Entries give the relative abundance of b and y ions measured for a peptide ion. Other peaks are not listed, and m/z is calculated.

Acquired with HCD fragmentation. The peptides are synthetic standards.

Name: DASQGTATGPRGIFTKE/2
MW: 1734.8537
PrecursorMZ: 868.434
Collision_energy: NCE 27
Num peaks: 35
148.060 5 y(1)+
187.071 49 b(2)+
274.103 24 b(3)+
276.155 100 y(2)+
377.203 66 y(3)+
402.162 14 b(4)+
459.183 17 b(5)+
524.271 46 y(4)+
550.260 3 b(12)++
560.231 14 b(6)+
588.822 3 y(11)++
606.802 3 b(13)++
631.268 10 b(7)+
637.356 3 y(5)+
639.346 8 y(12)++
667.857 25 y(13)++
680.336 5 b(14)++
694.377 8 y(6)+
730.860 12 b(15)++
731.886 42 y(14)++
775.402 85 y(15)++
789.337 3 b(9)+
794.908 19 b(16)++
810.921 98 y(16)++
947.531 24 y(8)+
1004.552 59 y(9)+
1042.491 8 b(11)+
1099.513 5 b(12)+
1105.600 54 y(10)+
1176.637 46 y(11)+
1212.597 34 b(13)+
1277.685 17 y(12)+
1334.706 42 y(13)+
1359.665 27 b(14)+
1460.713 12 b(15)+

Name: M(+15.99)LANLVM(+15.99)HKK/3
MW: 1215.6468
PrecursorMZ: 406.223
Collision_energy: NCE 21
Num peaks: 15
147.113 11 y(1)+
261.127 9 b(2)+
275.208 3 y(2)+
280.155 4 y(4)++
329.689 8 y(5)++
332.164 3 b(3)+
386.231 6 y(6)++
412.267 5 y(3)+
443.252 17 y(7)++
446.207 3 b(4)+
478.771 100 y(8)++
535.313 29 y(9)++
559.302 28 y(4)+
658.370 5 y(5)+
771.455 1 y(6)+

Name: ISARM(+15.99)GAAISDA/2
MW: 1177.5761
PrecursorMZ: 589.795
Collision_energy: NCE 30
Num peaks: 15
201.123 17 b(2)+
205.082 28 y(2)+
292.114 38 y(3)+
352.181 4 b(7)++
387.700 20 b(8)++
405.198 6 y(4)+
428.262 4 b(4)+
444.242 10 b(9)++
487.758 16 b(10)++
545.271 12 b(11)++
703.356 21 b(7)+
774.393 100 b(8)+
887.477 65 b(9)+
974.509 19 b(10)+
1065.499 9 y(11)+

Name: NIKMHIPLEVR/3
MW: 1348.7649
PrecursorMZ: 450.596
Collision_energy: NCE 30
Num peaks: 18
175.119 6 y(1)+
274.187 16 y(2)+
307.187 43 y(5)++
312.668 10 b(5)++
356.229 4 b(3)+
369.210 1 b(6)++
403.230 13 y(3)+
432.259 2 y(7)++
487.270 3 b(4)+
497.779 2 y(8)++
516.314 19 y(4)+
613.367 100 y(5)+
618.368 2 y(10)++
624.329 48 b(5)+
726.451 4 y(6)+
737.413 7 b(6)+
863.510 2 y(7)+
994.550 1 y(8)+